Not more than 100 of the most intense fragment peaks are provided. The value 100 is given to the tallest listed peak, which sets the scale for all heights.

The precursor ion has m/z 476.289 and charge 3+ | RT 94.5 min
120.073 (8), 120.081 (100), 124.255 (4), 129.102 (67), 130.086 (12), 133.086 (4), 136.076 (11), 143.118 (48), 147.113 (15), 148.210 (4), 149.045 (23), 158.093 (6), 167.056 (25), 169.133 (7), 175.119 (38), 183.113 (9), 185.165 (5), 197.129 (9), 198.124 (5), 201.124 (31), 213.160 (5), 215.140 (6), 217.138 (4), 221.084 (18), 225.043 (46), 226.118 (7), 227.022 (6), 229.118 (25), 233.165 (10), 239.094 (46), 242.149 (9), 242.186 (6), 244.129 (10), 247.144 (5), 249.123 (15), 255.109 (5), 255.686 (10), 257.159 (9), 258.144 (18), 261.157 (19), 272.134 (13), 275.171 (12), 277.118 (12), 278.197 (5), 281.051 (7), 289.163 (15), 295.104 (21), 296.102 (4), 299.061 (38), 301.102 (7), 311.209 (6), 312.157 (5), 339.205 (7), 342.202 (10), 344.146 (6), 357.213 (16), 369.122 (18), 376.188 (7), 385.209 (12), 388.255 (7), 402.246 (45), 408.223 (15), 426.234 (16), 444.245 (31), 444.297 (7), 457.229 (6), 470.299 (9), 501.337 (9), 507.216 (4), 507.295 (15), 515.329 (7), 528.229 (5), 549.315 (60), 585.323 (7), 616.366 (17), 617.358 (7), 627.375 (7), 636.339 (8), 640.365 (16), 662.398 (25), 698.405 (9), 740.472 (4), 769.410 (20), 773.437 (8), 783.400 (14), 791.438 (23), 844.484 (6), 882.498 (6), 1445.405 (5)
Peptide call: IKDIIDIDLLQK
Reliability: 0.90
Also possible: nothing close
Modifications: none
Chemical formula: C65H115N15O20
Theoretical neutral mass: 1425.8443 Da
Intensity explained: 16%
Backbone bonds with an ion: 9 of 11
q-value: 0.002
Residues whose order the peaks leave open: I1-K2, I5-D6
Peak annotations:
147.11 → y1
275.17 → y2
388.26 → y3
501.34 → y4
616.37 → y5
242.19 → b2
357.21 → b3
470.30 → b4
698.41 → b6
129.10 → y1-H2O
130.09 → y1-NH3
257.16 → y2-H2O
258.14 → y2-NH3
339.21 → b3-H2O

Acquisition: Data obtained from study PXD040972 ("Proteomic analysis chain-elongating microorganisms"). Experimental condition: organism: Clostridium kluyveri-dominated enrichment culture; material: cell pellet; medium: mineral medium. Proteins were subjected to digestion with trypsin. Fragmentation was carried out by HCD, with Q Exactive as the instrument.